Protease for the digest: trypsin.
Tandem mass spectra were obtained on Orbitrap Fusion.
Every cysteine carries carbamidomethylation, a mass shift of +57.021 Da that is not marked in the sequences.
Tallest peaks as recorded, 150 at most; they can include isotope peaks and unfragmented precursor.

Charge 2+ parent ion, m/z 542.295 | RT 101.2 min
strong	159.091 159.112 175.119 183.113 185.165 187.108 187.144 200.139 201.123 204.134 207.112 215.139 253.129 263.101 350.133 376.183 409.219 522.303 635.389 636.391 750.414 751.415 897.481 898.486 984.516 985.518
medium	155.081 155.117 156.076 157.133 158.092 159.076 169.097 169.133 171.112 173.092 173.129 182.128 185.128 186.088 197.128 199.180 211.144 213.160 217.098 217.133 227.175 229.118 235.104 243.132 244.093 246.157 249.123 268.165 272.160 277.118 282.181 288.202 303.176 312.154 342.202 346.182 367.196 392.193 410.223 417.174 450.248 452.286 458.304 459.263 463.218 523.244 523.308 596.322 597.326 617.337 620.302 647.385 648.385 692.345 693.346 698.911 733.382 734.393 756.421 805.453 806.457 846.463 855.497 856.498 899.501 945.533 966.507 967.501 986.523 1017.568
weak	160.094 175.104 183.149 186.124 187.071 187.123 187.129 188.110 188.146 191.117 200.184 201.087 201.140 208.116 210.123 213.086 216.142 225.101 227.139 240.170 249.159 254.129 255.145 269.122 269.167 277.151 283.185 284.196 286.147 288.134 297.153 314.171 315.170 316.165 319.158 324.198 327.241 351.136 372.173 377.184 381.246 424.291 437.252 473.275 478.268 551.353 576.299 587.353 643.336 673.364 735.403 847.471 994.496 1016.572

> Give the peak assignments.
- y1-NH3+, 158.092
- a2+, 159.112
- b2-H2O+, 169.097
- y1+, 175.119
- b2+, 187.108
- internal LI-CO, 199.180
- internal LI-CO iso1, 200.184
- internal DL-CO, 201.123
- internal LI, 227.175
- internal DL, 229.118
- y2+, 246.157
- internal FD, 263.101
- b3-H2O+, 316.165
- internal DLI, 342.202
- internal SFD, 350.133
- internal SFD iso1, 351.136
- y6-NH3++, 367.196
- internal FDL, 376.183
- internal FDL iso1, 377.184
- y3-NH3+, 392.193
- y3+, 409.219
- y3+ iso1, 410.223
- internal SFDL, 463.218
- y4+, 522.303
- y4+ iso1, 523.308
- y5+, 635.389
- y5+ iso1, 636.391
- y6-NH3+, 733.382
- y6+, 750.414
- y6+ iso1, 751.415
- y7+, 897.481
- y7+ iso1, 898.486
- y8-H2O+, 966.507
- y8+, 984.516
- y8+ iso1, 985.518
- y8+ iso2, 986.523

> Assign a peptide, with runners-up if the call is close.
VSFDLIYAR
Est. probability: 99%

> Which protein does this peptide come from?
Heme chaperone HemW (SPO0006, Q5LWF8, Ruegeria pomeroyi), residues 161 to 169.

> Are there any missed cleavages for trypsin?
Missed sites: 0.

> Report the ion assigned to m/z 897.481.
The peak at m/z 897.481 belongs to y7+, i.e. the last 7 residues (FDLIYAR), charge 1+.